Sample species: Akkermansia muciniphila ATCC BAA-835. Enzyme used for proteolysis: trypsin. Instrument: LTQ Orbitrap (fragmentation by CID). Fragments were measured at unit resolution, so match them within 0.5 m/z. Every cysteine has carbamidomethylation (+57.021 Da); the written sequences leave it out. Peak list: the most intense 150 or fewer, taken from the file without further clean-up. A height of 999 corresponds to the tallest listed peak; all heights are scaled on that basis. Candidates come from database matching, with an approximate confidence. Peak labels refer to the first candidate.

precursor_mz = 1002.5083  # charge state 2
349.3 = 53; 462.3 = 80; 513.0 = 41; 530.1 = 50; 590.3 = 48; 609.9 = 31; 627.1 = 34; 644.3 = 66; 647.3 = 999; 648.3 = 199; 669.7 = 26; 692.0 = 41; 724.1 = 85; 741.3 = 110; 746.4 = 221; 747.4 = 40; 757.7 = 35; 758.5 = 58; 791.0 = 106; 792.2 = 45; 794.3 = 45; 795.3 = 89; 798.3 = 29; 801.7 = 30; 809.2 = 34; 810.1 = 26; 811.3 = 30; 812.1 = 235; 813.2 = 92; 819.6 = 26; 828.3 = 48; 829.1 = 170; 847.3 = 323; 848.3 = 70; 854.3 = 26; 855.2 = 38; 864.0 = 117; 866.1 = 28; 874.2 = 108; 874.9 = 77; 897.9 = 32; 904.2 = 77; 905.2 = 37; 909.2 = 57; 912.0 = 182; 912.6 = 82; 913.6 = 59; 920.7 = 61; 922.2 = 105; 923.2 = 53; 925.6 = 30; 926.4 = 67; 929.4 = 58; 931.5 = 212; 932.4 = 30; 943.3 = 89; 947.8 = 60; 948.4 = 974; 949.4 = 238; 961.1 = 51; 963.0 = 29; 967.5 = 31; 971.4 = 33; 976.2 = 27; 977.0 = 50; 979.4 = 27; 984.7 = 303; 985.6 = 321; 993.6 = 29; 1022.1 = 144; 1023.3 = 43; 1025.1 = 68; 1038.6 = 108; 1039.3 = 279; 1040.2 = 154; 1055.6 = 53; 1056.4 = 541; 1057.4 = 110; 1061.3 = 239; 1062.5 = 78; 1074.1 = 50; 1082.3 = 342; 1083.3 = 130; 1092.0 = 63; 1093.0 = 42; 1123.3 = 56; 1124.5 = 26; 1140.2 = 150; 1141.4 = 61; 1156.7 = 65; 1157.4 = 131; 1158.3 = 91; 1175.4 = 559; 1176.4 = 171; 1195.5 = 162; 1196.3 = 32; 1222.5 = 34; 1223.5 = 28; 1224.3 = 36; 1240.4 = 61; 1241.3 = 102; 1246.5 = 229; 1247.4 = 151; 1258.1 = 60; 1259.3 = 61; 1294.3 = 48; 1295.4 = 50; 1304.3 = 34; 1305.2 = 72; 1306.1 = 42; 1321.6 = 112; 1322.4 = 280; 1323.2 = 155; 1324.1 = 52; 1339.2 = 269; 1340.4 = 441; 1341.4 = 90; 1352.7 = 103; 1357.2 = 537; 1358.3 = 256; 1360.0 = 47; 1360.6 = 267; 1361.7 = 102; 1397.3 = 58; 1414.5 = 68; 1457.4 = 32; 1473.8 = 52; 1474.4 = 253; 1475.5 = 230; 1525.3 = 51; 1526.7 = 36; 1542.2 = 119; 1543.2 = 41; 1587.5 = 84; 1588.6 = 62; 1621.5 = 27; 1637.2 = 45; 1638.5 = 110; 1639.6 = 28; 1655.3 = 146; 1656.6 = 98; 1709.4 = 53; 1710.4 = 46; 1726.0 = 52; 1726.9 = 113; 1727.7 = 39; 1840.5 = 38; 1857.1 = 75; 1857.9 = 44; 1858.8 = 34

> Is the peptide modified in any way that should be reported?
No modifications to list.

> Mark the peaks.
462.3 = y4 | 590.3 = y5 | 647.3 = y6 | 746.4 = y7 | 847.3 = y8 | 948.4 = y9 | 1061.3 = y10 | 1175.4 = y11 | 1246.5 = y12 | 1360.6 = y13 | 1474.4 = y14 | 1587.5 = y15 | 931.5 = y17^2 | 530.1 = b5 | 644.3 = b6 | 829.1 = b8 | 943.3 = b9 | 1056.4 = b10 | 1157.4 = b11 | 1414.5 = b14 | 1726.9 = b17 | 513.0 = b5-NH3 | 627.1 = b6-NH3 | 741.3 = b7-NH3 | 811.3 = b8-H2O | 812.1 = b8-NH3 | 926.4 = b9-NH3 | 1039.3 = b10-NH3 | 1240.4 = b12-H2O | 1241.3 = b12-NH3 | 648.3 = y6+i | 747.4 = y7+i | 813.2 = b8-NH3+i | 848.3 = y8+i | 949.4 = y9+i | 1040.2 = b10-NH3+i | 1057.4 = b10+i | 1158.3 = b11+i | 1176.4 = y11+i | 1247.4 = y12+i | 1361.7 = y13+i | 1475.5 = y14+i | 1588.6 = y15+i | 1727.7 = b17+i

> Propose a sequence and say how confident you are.
AANCLNNANITTVGQLAMK 99%